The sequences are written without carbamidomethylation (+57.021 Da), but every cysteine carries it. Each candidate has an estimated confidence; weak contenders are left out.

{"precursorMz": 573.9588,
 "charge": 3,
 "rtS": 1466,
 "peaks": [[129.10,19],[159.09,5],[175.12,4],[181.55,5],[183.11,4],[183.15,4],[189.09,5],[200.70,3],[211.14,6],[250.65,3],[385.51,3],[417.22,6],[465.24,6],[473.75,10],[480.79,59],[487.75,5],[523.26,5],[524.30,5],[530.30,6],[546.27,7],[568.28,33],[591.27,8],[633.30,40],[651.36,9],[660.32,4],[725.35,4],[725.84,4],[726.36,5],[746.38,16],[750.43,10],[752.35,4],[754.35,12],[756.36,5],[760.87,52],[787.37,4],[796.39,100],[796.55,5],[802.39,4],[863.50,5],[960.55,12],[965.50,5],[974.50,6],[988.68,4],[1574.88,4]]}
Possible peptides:
1. KAAMRETWLSENQR (confident)
PTMs: none
Molecular formula: C72H118N24O23S
Theoretical neutral mass: 1718.8522 Da
Share of listed intensity explained: 55%
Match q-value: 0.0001
Neutral mass: 1718.855 Da
Peak assignments:
imm. W	159.09
y1	175.12
b2-17	183.11
y3	417.22
b8(2+)	487.75
y4	546.27
precursor-17(3+)	568.28
y5	633.30
y11(2+)	725.35
y6	746.38
y12-17(2+)	752.35
y12(2+)	760.87
y13-18(2+)	787.37
y13(2+)	796.39
b8	974.50

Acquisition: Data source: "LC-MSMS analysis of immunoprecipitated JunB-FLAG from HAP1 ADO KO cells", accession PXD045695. The sample is from Homo sapiens. Sample conditions: strain: HAP1; material: cells; genotype: ADO knockout, transfected with JUNB-FLAG plasmid; health: chronic myelogenous leukemia derived cell line; treatment: non-targeting control siRNA; dose: 25 nM siRNA; medium: IMDM; extract: JUNB-FLAG immunoprecipitation (Flag-Trap), Arg-C digest. The instrument in this experiment was Orbitrap Eclipse; ions were fragmented by HCD.